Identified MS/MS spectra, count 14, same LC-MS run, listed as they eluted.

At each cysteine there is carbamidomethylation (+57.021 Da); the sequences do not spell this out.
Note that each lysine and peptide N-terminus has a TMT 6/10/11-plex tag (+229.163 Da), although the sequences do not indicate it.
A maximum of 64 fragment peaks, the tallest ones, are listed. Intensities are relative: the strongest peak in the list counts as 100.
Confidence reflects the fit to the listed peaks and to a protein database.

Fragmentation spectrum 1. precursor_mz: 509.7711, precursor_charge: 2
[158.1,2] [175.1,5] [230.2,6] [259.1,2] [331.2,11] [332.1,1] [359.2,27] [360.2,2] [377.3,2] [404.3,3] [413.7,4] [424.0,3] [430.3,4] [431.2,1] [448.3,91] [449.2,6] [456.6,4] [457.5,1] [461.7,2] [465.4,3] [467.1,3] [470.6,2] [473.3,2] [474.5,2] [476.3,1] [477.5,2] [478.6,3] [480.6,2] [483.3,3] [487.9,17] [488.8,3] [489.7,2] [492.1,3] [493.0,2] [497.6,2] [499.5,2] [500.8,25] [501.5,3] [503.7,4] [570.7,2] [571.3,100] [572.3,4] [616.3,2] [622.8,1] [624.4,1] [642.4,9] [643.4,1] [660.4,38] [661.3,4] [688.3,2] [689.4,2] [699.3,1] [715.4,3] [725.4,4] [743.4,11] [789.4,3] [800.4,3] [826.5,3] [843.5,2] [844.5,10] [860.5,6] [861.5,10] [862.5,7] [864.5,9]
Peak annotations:
- 571.3: b3
- 448.3: y4
- 660.4: y6
- 359.2: b1
- 500.8: precursor-H2O 2+
- 743.4: b5
- 844.5: b6
- 642.4: b4
- 449.2: y4 13C
- 175.1: y1
- 572.3: b3 13C
- 661.3: y6 13C
- 430.3: y4-H2O
- 725.4: b5-H2O
- 715.4: a5
- 826.5: b6-H2O
- 377.3: y3
- 431.2: y4-H2O 13C
Best match: EPDATTR
Certainty: 99%
Other possibilities: none
PTMs: only the fixed ones
Molecular formula: C39[13C]4H72N11[15N]O16
Mass error: -1.7 ppm
Matched intensity: 69%
Bond coverage: 5 of 6
Protein's organism: Homo sapiens
Residues whose order the peaks leave open: P2-D3

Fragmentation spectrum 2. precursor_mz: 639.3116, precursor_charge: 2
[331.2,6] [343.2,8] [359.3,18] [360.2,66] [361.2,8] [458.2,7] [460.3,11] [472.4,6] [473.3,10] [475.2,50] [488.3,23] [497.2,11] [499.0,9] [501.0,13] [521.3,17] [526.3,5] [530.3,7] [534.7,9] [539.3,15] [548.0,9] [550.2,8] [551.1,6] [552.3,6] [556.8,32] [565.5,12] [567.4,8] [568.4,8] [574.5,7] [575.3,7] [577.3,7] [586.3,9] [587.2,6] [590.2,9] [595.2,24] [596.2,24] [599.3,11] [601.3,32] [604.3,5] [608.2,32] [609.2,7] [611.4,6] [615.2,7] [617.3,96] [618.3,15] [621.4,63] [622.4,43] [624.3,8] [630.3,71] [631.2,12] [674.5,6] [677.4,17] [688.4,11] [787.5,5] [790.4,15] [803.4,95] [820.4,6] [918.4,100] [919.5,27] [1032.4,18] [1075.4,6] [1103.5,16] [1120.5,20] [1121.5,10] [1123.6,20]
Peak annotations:
- 918.4: b6
- 803.4: b5
- 630.3: precursor-H2O 2+
- 360.2: y3
- 475.2: y4
- 601.3: b3
- 919.5: y8
- 488.3: b2
- 1032.4: b7
- 359.3: b1
- 677.4: y6
- 1103.5: b8
- 790.4: y7
- 460.3: a2
- 688.4: b4
- 590.2: y5
- 361.2: y3 13C
- 343.2: y3-NH3
- 458.2: y4-NH3
- 331.2: a1
- 1075.4: a8
Best match: EEISDDNAR
Certainty: 99%
Other possibilities: none
PTMs: only the fixed ones
Molecular formula: C48[13C]4H85N14[15N]O22
Mass error: -0.9 ppm
Matched intensity: 49%
Bond coverage: 8 of 8
Protein's organism: Homo sapiens
Residues whose order the peaks leave open: none

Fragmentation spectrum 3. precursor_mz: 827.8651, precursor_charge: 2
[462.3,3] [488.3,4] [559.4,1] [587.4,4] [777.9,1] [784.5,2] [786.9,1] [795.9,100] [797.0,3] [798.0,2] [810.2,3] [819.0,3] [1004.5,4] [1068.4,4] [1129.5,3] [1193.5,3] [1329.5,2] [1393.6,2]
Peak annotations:
- 587.4: b3
- 488.3: b2
- 1068.4: y9
- 819.0: precursor-H2O 2+
- 462.3: y4
- 1193.5: b8
- 1393.6: b10
Best match: EEVPM[Oxidation]CSDAESR
Certainty: 90%
Other possibilities: none
PTMs: oxidation on M5
Molecular formula: C62[13C]4H108N17[15N]O27S2
Mass error: -1.3 ppm
Matched intensity: 15%
Bond coverage: 4 of 11
Protein's organism: Homo sapiens
Residues whose order the peaks leave open: E1-E2, P4-D8, A9-E10, S11-R12

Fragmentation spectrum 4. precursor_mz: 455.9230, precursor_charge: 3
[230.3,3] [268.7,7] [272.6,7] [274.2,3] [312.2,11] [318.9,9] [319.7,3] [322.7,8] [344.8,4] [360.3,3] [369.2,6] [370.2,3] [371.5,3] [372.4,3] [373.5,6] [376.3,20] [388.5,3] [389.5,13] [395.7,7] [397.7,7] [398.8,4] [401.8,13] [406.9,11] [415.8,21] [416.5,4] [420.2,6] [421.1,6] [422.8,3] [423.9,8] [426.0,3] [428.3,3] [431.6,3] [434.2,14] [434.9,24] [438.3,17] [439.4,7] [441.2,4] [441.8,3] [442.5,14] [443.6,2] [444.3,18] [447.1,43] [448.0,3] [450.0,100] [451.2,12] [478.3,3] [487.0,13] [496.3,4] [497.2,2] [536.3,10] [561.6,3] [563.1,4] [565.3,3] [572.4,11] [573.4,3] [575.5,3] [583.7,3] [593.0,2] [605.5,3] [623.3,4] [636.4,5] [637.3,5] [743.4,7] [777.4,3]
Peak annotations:
- 450.0: precursor-H2O 3+
- 415.8: b6 2+
- 376.3: y1
- 487.0: b7-H2O 2+
- 312.2: y3 2+
- 406.9: b6-H2O 2+
- 572.4: b3
- 536.3: y2
- 743.4: b5
- 623.3: y3
- 573.4: b3 13C
Best match: QTIGNSCK
Certainty: 99%
Other possibilities: none
PTMs: only the fixed ones
Molecular formula: C51[13C]8H102N14[15N]2O18S
Mass error: -1.2 ppm
Matched intensity: 37%
Bond coverage: 4 of 7
Protein's organism: Homo sapiens
Residues whose order the peaks leave open: Q1-I3, G4-N5

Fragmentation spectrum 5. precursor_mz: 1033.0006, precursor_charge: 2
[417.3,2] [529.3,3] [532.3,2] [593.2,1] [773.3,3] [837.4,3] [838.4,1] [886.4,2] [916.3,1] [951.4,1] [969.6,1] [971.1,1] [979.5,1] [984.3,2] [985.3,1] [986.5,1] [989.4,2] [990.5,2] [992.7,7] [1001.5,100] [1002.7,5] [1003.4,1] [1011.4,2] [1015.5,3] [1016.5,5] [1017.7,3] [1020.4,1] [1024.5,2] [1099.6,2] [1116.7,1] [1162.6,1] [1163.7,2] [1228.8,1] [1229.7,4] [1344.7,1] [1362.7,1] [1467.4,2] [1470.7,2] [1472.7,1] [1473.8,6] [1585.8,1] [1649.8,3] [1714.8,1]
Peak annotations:
- 1016.5: y8
- 837.4: b5
- 1017.7: y8 13C
- 417.3: y3
- 532.3: y4
- 1162.6: b8
- 838.4: b5 13C
Best match: TM[Oxidation]DEDIVIQQDDEIR
Certainty: 90%
Other possibilities: none
PTMs: oxidation on M2
Molecular formula: C82[13C]4H142N21[15N]O34S
Mass error: -0.9 ppm
Matched intensity: 9%
Bond coverage: 5 of 14
Protein's organism: Homo sapiens
Residues whose order the peaks leave open: T1-D5, I6-V7, Q9-D11, E13-R15

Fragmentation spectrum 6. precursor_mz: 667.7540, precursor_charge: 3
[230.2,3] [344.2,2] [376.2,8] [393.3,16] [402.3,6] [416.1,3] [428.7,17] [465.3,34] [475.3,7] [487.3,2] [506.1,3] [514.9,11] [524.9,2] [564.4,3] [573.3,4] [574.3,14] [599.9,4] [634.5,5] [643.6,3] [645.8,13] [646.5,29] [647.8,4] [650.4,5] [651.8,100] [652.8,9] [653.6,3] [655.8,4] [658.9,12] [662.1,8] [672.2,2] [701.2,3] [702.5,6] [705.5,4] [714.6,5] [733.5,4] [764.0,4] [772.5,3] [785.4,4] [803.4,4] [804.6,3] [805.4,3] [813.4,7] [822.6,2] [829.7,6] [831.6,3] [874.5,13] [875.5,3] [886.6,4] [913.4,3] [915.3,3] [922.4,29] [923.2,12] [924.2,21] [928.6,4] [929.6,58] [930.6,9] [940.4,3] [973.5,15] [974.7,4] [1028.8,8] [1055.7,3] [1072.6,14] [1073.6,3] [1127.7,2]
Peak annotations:
- 929.6: y4
- 465.3: y4 2+
- 428.7: b6-H2O 2+
- 973.5: b7
- 1072.6: b8
- 574.3: b3
- 874.5: b6
- 514.9: y5 2+
- 930.6: y4 13C
- 376.2: y1
- 662.1: precursor-H2O 3+
- 1028.8: y5
- 475.3: b2
- 702.5: b4
- 829.7: y11 2+
- 650.4: y8 2+
- 714.6: y9 2+
- 803.4: b5
- 785.4: b5-H2O
- 764.0: y10 2+
- 599.9: y7 2+
- 733.5: y2
- 974.7: b7 13C
- 564.4: y6 2+
- 1073.6: b8 13C
- 875.5: b6 13C
- 1127.7: y6
- 487.3: b7 2+
- 344.2: b1
Best match: NMVQTAVVPVKK
Certainty: 99%
Other possibilities: none
PTMs: only the fixed ones
Molecular formula: C82[13C]12H164N19[15N]3O22S
Mass error: -1.2 ppm
Matched intensity: 46%
Bond coverage: 10 of 11
Protein's organism: Homo sapiens
Residues whose order the peaks leave open: P9-V10

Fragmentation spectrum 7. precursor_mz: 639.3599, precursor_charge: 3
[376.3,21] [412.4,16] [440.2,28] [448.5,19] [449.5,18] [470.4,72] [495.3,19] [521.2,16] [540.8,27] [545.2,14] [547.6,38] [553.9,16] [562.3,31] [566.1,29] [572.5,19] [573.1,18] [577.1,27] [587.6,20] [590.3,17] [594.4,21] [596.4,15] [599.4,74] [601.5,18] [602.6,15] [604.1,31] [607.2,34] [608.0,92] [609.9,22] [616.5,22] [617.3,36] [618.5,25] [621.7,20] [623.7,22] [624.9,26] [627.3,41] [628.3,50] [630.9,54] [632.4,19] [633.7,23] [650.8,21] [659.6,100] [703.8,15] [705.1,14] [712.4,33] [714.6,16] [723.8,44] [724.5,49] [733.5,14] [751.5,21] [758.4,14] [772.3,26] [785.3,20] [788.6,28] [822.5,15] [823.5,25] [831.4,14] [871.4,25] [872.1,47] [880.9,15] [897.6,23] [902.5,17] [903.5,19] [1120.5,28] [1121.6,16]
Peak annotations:
- 659.6: b11 2+
- 599.4: y5
- 470.4: y4
- 723.8: b12 2+
- 712.4: y6
- 788.6: b6
- 823.5: y7-NH3
- 633.7: precursor-H2O 3+
- 376.3: a2
- 621.7: y11 2+
- 495.3: b8 2+
- 902.5: b7
Best match: SSISALNSSQLEPVVR
Certainty: 90%
Other possibilities: none
PTMs: only the fixed ones
Molecular formula: C79[13C]4H143N22[15N]O28
Mass error: +0.1 ppm
Matched intensity: 27%
Bond coverage: 7 of 15
Protein's organism: Homo sapiens
Residues whose order the peaks leave open: S1-A5, S9-Q10, P13-R16

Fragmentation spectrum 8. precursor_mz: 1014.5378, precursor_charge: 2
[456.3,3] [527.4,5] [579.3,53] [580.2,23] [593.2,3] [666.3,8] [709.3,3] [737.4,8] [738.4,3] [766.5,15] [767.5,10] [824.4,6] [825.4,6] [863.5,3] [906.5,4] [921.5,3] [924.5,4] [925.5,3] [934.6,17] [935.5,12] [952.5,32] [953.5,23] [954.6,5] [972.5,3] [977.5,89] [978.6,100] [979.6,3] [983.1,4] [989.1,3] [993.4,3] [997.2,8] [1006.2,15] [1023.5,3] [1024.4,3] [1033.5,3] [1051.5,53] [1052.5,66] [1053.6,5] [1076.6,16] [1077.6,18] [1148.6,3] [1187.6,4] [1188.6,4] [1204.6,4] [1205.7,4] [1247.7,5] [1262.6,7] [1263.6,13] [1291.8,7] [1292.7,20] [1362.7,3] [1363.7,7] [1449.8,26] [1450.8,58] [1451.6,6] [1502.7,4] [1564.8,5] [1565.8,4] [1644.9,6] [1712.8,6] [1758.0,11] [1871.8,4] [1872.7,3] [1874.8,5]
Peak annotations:
- 977.5: y10
- 579.3: b3
- 1051.5: b8
- 952.5: b7
- 1449.8: y15
- 580.2: b3 13C
- 953.5: b7 13C
- 934.6: b7-H2O
- 1076.6: y11
- 766.5: y8
- 767.5: y8 13C
- 737.4: b5
- 666.3: b4
- 1262.6: b10
- 1291.8: y13
- 824.4: b6
- 1564.8: y16
- 527.4: y5
- 924.5: a7
- 1204.6: y12
- 1565.8: y16 13C
- 1187.6: y12-NH3
- 1023.5: a8
- 1033.5: b8-H2O
- 709.3: a5
- 1148.6: b9
- 456.3: y4
- 738.4: b5 13C
- 863.5: y9-NH3
- 1362.7: y14
Best match: SFDSASQVPNPAAAAIPR
Certainty: 99%
Other possibilities: none
PTMs: only the fixed ones
Molecular formula: C86[13C]4H143N24[15N]O28
Mass error: -1.4 ppm
Matched intensity: 51%
Bond coverage: 11 of 17
Protein's organism: Homo sapiens
Residues whose order the peaks leave open: S1-F2, P11-A13, A15-R18

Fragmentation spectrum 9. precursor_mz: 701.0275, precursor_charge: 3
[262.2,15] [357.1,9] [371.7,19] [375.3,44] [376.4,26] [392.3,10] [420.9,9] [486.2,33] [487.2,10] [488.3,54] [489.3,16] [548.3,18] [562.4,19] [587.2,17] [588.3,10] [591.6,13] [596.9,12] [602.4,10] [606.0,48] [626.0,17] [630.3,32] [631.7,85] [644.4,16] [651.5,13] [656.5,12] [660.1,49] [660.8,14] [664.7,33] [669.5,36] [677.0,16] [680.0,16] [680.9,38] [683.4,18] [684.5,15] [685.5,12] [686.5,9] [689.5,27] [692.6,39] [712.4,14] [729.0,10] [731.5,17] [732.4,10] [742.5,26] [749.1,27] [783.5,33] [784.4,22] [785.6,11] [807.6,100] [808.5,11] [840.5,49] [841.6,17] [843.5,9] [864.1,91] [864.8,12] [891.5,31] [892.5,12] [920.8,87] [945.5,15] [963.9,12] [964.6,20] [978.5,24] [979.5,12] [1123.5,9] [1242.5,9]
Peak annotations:
- 807.6: b14 2+
- 864.1: b15 2+
- 920.8: b16 2+
- 631.7: y11 2+
- 488.3: y4
- 660.1: y12 2+
- 840.5: b7
- 606.0: b10 2+
- 375.3: y3
- 486.2: b3
- 783.5: b6
- 891.5: y8
- 749.1: b13-H2O 2+
- 978.5: y9
- 562.4: b9 2+
- 731.5: y7
- 841.6: b7 13C
- 644.4: y6
- 677.0: b11-H2O 2+
- 489.3: y4 13C
- 262.2: y2
- 712.4: b5
- 979.5: y9 13C
- 596.9: b10-H2O 2+
- 892.5: y8 13C
- 963.9: b17 2+
- 732.4: y7 13C
- 487.2: b3 13C
- 1123.5: b9
Best match: AGQPEAGPWSCSGVILSR
Certainty: 99%
Other possibilities: none
PTMs: only the fixed ones
Molecular formula: C88[13C]4H146N25[15N]O28S
Mass error: -0.9 ppm
Matched intensity: 61%
Bond coverage: 12 of 17
Protein's organism: Homo sapiens
Residues whose order the peaks leave open: A1-Q3, P4-E5, P8-W9, G13-V14

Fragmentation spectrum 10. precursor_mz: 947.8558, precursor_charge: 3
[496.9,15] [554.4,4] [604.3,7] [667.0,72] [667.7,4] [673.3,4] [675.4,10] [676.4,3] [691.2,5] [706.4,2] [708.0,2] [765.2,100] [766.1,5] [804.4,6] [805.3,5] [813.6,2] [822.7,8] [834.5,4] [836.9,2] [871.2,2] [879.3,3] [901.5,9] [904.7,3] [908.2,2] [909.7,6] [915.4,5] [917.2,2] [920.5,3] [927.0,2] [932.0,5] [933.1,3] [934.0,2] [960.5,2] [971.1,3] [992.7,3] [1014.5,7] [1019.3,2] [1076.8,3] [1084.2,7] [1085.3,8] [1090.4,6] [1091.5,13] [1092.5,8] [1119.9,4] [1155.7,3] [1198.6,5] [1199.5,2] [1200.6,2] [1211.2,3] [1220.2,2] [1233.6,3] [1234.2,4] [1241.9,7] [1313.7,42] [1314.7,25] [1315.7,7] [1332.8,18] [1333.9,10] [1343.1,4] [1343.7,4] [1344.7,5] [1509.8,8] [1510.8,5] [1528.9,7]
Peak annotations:
- 765.2: y10 2+
- 667.0: y8 2+
- 1313.7: b11
- 1314.7: b11 13C
- 1332.8: y8
- 496.9: y5 2+
- 1333.9: y8 13C
- 675.4: b5
- 901.5: b7
- 822.7: y11 2+
- 1509.8: b13
- 1084.2: y16 2+
- 604.3: b4
- 1014.5: b8
- 1528.9: y10
- 1198.6: b10
- 1510.8: b13 13C
- 834.5: y3
- 554.4: y6 2+
- 992.7: y5
- 676.4: b5 13C
- 971.1: y14 2+
- 1233.6: b20 2+
- 1199.5: b10 13C
Best match: MGGEAPELALDPVPQDASTKK
Certainty: 99%
Other possibilities: none
PTMs: only the fixed ones
Molecular formula: C116[13C]12H212N27[15N]3O39S
Mass error: -3.7 ppm
Matched intensity: 70%
Bond coverage: 11 of 20
Protein's organism: Homo sapiens
Residues whose order the peaks leave open: M1-E4, P6-E7, A9-L10, P12-V13, P14-Q15, A17-S18, T19-K20

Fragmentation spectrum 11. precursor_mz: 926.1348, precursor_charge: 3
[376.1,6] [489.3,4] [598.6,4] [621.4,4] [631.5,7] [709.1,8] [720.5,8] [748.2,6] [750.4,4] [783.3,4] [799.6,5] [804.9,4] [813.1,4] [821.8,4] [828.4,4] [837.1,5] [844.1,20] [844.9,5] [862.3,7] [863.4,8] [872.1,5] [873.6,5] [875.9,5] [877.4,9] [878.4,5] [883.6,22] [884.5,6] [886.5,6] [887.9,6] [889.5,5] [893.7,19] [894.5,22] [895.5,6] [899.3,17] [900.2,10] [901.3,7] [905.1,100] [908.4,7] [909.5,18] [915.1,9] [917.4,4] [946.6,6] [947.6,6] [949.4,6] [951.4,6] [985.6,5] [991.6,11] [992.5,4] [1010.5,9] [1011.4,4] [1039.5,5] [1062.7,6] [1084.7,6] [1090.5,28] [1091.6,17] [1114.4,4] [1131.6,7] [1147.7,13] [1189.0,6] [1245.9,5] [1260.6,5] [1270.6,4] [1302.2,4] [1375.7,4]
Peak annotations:
- 1090.5: b8
- 844.1: y14 2+
- 893.7: y15 2+
- 1091.6: b8 13C
- 1147.7: y9
- 991.6: b7
- 1010.5: y8
- 877.4: b6
- 863.4: y7
- 1260.6: y10
- 878.4: b6 13C
- 1011.4: y8 13C
- 1375.7: y11
- 621.4: y5
Best match: IQGGYENVPTIDIHM[Oxidation]NQIGFER
Certainty: 90%
Other possibilities: none
PTMs: oxidation on M15
Molecular formula: C119[13C]4H191N32[15N]O38S
Mass error: -1.0 ppm
Matched intensity: 26%
Bond coverage: 9 of 21
Protein's organism: Homo sapiens
Residues whose order the peaks leave open: I1-E6, P9-I11, N16-Q17, I18-R22

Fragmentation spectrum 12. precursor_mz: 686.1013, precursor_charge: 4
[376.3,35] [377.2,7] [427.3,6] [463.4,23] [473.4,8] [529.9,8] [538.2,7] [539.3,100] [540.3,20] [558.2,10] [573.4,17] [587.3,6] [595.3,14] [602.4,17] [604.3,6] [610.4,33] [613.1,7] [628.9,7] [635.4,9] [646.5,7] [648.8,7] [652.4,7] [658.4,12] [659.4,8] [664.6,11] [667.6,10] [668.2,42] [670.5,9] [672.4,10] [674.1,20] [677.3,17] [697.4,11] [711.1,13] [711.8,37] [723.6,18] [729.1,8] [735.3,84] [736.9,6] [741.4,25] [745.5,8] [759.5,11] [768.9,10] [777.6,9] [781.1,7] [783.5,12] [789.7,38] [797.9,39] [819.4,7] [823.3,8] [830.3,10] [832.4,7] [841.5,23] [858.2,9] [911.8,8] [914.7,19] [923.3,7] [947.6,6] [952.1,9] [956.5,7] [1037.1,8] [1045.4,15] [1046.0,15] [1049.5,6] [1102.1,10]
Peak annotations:
- 539.3: y2
- 376.3: y1
- 741.4: b4-H2O
- 540.3: y2 13C
- 914.7: b14-H2O 2+
- 1045.4: b16 2+
- 759.5: b11 2+ or b4
- 830.3: b5
- 1102.1: b17 2+
- 635.4: y3-NH3
- 823.3: b12 2+
- 646.5: b3
- 652.4: y3
- 956.5: y14 2+
- 377.2: y1 13C
- 947.6: y14-H2O 2+
Best match: TWELANNMQEAQSIDEIYK
Certainty: 99%
Other possibilities: none
PTMs: only the fixed ones
Molecular formula: C115[13C]8H191N27[15N]2O39S
Mass error: -0.8 ppm
Matched intensity: 29%
Bond coverage: 6 of 18
Protein's organism: Homo sapiens
Residues whose order the peaks leave open: T1-E3, L4-A5, N6-Q12, S13-E16

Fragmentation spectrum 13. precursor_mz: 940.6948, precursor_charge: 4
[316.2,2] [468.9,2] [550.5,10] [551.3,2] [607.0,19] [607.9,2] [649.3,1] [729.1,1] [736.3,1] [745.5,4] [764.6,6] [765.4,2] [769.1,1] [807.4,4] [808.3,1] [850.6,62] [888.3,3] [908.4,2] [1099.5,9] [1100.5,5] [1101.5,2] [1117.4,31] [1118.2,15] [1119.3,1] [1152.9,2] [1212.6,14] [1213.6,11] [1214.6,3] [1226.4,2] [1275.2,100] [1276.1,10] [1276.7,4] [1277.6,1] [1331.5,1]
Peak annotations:
- 850.6: y24 3+
- 1117.4: y21 2+
- 607.0: b9 2+
- 1212.6: b9
- 1213.6: b9 13C
- 550.5: b8 2+
- 1099.5: b8
- 764.6: b12 2+
- 1100.5: b8 13C
- 807.4: b6
- 745.5: y21 3+
- 888.3: y25 3+
- 1152.9: y22 2+
- 468.9: b7 2+
- 808.3: b6 13C
- 736.3: b5
- 649.3: b4
Best match: DGSCSAEYIPFAPGDYDVNITYGGAHIPGSPFR
Certainty: 90%
Other possibilities: none
PTMs: only the fixed ones
Molecular formula: C166[13C]4H244N41[15N]O53S
Mass error: -0.4 ppm
Matched intensity: 55%
Bond coverage: 8 of 32
Protein's organism: Homo sapiens
Residues whose order the peaks leave open: D1-C4, P10-F11, P13-R33

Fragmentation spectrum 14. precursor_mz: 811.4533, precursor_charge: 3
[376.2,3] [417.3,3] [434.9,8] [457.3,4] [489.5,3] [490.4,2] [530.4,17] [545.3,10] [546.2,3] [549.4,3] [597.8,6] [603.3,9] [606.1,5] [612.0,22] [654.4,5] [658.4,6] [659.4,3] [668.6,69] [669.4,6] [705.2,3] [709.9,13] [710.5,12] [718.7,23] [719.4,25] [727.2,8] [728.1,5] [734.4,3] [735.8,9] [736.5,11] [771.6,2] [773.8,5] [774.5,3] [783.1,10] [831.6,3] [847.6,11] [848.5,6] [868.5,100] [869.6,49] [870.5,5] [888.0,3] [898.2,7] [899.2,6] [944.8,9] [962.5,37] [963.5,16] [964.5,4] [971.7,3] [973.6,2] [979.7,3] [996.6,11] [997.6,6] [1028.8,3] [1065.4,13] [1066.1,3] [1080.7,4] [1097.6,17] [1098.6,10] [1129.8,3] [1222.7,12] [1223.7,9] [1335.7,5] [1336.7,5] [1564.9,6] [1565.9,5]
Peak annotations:
- 868.5: y7
- 668.6: b9 2+
- 869.6: y7 13C
- 962.5: b6
- 718.7: b10 2+
- 612.0: b8 2+
- 1097.6: y9
- 530.4: b7 2+
- 963.5: b6 13C
- 709.9: b10-H2O 2+
- 1065.4: b16 2+
- 1222.7: b8
- 996.6: y8
- 847.6: b5
- 1098.6: y9 13C
- 783.1: b11 2+
- 545.3: y4
- 735.8: y12 2+
- 1223.7: b8 13C
- 944.8: b14 2+
- 434.9: y7 2+
- 1564.9: b11
- 997.6: y8 13C
- 848.5: b5 13C
- 658.4: y5
- 1565.9: b11 13C
- 606.1: y10 2+
- 1335.7: b9
- 1336.7: b9 13C
- 1080.7: y9-NH3
- 888.0: b13 2+
- 546.2: y4 13C
- 417.3: y3
- 734.4: b4
- 549.4: y9 2+
- 831.6: b12 2+
- 1129.8: b17 2+
- 771.6: y6
Best match: LMPYLDPYITQPIIQIER
Certainty: 99%
Other possibilities: none
PTMs: only the fixed ones
Molecular formula: C111[13C]4H183N24[15N]O30S
Mass error: -0.3 ppm
Matched intensity: 79%
Bond coverage: 14 of 17
Protein's organism: Homo sapiens
Residues whose order the peaks leave open: L1-Y4

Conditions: The sample derives from Homo sapiens. Recorded for this sample: fraction: 2. The protease used was trypsin. Acquisition: CID on Orbitrap Fusion Lumos. Fragments were measured at unit resolution, so match them within 0.5 m/z.